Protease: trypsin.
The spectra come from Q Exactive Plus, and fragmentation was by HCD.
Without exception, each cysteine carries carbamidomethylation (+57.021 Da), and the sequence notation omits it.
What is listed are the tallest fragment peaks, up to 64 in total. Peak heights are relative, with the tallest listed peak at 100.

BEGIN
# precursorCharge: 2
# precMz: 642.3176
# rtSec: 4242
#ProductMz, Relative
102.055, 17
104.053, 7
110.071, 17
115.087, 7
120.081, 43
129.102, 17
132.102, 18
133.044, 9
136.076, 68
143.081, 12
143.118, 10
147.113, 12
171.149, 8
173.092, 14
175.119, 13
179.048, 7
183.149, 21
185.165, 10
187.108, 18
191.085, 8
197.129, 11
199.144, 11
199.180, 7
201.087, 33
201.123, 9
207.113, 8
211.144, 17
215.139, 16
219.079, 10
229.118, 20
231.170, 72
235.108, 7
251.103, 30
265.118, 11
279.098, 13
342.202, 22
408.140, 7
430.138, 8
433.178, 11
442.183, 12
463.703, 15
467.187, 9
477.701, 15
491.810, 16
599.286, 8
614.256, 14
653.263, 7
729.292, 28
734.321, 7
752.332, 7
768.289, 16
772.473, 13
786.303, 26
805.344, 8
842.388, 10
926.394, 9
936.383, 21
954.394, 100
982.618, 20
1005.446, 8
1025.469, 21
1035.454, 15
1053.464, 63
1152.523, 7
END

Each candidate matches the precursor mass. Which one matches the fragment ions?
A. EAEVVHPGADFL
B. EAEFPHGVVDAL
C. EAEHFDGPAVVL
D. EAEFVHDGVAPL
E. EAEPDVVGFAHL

(C)

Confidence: 0.99
What each peak is: y1 132.102 | y2 231.170 | b2 201.087 | b4 467.187 | b5 614.256 | b7 786.303 | b8++ 442.183 | b9 954.394 | b9++ 477.701 | b10 1053.464 | b11 1152.523 | b7-H2O 768.289 | b8-H2O++ 433.178 | b9-H2O 936.383 | b10-H2O 1035.454 | a1 102.055 | a2 173.092 | a9 926.394 | a10 1025.469 | int(VV-CO) 171.149 | int(VV) 199.144 | immonium H 110.071 | immonium F 120.081